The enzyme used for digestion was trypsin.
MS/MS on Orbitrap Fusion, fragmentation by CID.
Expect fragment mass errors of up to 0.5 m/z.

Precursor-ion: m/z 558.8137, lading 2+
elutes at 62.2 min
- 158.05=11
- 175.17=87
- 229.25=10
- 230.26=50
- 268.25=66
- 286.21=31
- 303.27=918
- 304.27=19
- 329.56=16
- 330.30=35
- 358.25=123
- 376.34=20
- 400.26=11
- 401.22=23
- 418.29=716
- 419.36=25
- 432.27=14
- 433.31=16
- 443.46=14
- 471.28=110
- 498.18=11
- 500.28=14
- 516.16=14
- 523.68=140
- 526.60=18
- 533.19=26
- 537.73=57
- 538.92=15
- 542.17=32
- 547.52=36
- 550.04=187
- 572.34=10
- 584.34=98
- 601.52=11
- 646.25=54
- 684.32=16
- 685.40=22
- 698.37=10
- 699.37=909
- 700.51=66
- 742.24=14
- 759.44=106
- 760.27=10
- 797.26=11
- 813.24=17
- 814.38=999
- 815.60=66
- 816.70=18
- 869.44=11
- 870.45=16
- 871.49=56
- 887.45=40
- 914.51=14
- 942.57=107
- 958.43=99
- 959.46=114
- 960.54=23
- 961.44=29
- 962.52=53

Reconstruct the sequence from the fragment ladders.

Converting the precursor at m/z 558.8137 (2+) to neutral mass gives 1115.613 Da.

y ions in order from the C-terminus, measured from water plus a proton (19.018):
y1 175.17: +156.15 = R
y? 303.27: +128.10 = perhaps Q, or A + G (order unknown)
y? 418.29: +115.02 = D
y? 533.19: +114.90 = D
y? 646.25: +113.06 = L/I
y? 759.44: +113.19 = L/I
From the last y ion to the whole peptide (MH+): 357.18 = Q with the terminal +229.16

Here is the b series, read from the N-terminus and starting from a proton (1.007):
b1 358.25: +357.24 = Q with the terminal +229.16
b2 471.28: +113.03 = L/I
b3 584.34: +113.06 = L/I
b4 699.37: +115.03 = D
b5 814.38: +115.01 = D
b6 871.49: +57.11 = G
b7 942.57: +71.08 = A
Going from the last b ion to the whole peptide (MH+ minus water): 156.04 = R

Matched to (+229.16)-QLLDDGAR, 1115.614 Da calc. The mass differences alone cannot distinguish L from I.

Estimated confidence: 99%
Assigned peaks:
175.17	y1+
303.27	y3+
418.29	y4+
533.19	y5+
646.25	y6+
759.44	y7+
358.25	b1+
471.28	b2+
584.34	b3+
699.37	b4+
814.38	b5+
871.49	b6+
942.57	b7+
286.21	y3-NH3+
401.22	y4-NH3+
330.30	a1+
550.04	precursor-H2O++
419.36	y4+ iso1
700.51	b4+ iso1
760.27	y7+ iso1